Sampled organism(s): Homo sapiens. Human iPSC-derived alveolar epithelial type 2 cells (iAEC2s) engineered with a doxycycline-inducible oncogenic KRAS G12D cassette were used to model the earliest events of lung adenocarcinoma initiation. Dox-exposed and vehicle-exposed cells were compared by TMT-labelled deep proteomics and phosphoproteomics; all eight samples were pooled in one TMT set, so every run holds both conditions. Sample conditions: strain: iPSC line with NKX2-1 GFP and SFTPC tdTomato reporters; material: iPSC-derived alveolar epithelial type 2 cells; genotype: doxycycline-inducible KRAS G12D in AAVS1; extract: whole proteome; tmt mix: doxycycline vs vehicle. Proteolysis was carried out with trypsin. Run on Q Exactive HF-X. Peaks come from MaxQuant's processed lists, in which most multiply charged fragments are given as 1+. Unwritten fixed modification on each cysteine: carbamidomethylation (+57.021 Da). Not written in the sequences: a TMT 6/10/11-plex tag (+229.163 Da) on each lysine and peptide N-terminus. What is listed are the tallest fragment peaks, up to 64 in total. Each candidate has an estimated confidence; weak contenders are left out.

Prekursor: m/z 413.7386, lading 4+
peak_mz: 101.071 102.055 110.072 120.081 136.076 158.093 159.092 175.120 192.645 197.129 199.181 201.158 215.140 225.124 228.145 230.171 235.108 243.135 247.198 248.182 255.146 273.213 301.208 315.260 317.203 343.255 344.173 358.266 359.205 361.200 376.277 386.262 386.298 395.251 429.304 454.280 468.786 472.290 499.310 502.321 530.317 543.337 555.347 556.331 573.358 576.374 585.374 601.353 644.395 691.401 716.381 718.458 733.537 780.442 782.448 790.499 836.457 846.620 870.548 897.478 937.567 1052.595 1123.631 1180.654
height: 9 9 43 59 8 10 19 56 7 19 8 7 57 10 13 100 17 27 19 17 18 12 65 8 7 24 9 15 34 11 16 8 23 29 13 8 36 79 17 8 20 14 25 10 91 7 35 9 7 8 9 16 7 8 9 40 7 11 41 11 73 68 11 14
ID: LEAGDYADLVK
Probability correct: 0.95
Also possible: nothing close
Modifications: only the fixed ones
Molecular formula: C69[13C]8H124N14[15N]2O23
Precursor error: +1.1 ppm
Matched intensity: 29%
Source protein: Cytoskeleton-associated protein 5 (CKAP5, Q14008)
Taxon: Homo sapiens
Observed mass: 1650.925 Da
Stretches of unproven order: Y6-V10
Peak annotations: 376.277 -> y1 | 937.567 -> y6 | 1052.595 -> y7 | 1180.654 -> y9 | 343.255 -> b1 | 472.290 -> b2 | 543.337 -> b3 | 358.266 -> y1-H2O | 454.280 -> b2-H2O | 315.260 -> a1 | 102.055 -> immonium E | 136.076 -> immonium Y | 230.171 -> tag ion